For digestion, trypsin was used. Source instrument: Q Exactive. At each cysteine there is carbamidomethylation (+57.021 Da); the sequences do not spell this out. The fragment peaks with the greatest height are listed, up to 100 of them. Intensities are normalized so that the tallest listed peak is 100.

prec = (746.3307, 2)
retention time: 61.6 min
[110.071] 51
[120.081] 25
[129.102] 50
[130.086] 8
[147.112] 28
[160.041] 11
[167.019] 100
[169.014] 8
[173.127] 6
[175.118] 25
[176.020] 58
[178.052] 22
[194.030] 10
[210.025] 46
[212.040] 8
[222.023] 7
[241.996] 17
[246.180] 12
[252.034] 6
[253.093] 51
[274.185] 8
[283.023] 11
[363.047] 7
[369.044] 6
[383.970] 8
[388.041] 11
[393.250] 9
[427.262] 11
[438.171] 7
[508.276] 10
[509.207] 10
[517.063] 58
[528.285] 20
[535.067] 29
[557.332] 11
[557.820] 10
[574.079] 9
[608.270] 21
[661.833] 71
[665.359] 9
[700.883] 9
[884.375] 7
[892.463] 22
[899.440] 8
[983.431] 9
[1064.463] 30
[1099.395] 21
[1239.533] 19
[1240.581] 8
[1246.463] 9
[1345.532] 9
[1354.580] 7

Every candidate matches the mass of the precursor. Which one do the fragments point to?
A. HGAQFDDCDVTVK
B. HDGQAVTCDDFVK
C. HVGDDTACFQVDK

Answer: B (HDGQAVTCDDFVK).

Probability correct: 99%
Assigned peaks: 110.071 -> immonium H | 120.081 -> immonium F | 129.102 -> y1-H2O | 130.086 -> y1-NH3 | 147.112 -> y1 | 246.180 -> y2 | 253.093 -> b2 | 393.250 -> y3 | 438.171 -> b4 | 508.276 -> y4 | 509.207 -> b5 | 608.270 -> b6 | 884.375 -> y7 | 983.431 -> y8 | 1099.395 -> b10 | 1246.463 -> b11 | 1345.532 -> b12 | 1354.580 -> y12